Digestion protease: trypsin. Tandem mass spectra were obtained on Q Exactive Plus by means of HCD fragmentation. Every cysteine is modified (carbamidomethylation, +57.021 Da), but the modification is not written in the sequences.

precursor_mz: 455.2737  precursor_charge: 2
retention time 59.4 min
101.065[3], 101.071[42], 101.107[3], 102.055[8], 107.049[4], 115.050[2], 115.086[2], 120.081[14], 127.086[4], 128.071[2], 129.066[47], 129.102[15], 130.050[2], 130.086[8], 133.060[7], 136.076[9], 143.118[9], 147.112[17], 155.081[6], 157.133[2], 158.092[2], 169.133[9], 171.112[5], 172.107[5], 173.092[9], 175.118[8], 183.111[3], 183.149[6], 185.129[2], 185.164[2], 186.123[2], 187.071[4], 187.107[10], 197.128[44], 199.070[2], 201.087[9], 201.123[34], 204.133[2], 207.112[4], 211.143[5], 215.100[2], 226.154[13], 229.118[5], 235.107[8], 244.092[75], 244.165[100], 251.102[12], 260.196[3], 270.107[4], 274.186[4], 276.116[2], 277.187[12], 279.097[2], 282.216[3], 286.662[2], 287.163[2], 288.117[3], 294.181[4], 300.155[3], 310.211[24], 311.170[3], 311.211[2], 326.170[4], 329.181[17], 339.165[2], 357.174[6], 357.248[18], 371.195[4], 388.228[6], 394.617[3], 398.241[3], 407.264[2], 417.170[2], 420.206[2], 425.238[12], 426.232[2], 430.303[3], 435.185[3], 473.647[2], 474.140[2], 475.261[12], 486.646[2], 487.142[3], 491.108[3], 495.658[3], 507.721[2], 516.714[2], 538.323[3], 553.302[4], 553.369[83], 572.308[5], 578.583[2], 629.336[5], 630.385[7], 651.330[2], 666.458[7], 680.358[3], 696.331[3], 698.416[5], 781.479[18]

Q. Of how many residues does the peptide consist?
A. 9 residues.

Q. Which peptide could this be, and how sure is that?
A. GADIPVIPK
Est. probability: 99%

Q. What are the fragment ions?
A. 244.17 = y2, 553.37 = y5, 244.09 = b3, 129.07 = b2, 197.13 = int PV, 101.07 = a2, 201.12 = int DI-CO, 310.21 = int IPV, 357.25 = y3, 781.48 = y7, 147.11 = y1, 329.18 = a4, 129.10 = y1-H2O, 226.15 = y2-H2O, 425.24 = int DIPV, 277.19 = y5^2, 169.13 = int PV-CO, 130.09 = y1-NH3, 666.46 = y6, 183.15 = int IP-CO, 357.17 = b4, 211.14 = int IP, 229.12 = int DI, 326.17 = int DIP, 553.30 = b6, 187.07 = int AD, 101.11 = imm(K), 300.16 = int ADI, 339.17 = b4-H2O, 407.26 = int PVIP

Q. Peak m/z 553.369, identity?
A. The peak at m/z 553.369 is y5: the last 5 residues (PVIPK), charge 1+.

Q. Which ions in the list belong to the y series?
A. y1, y2, y3, y5, y6 and y7.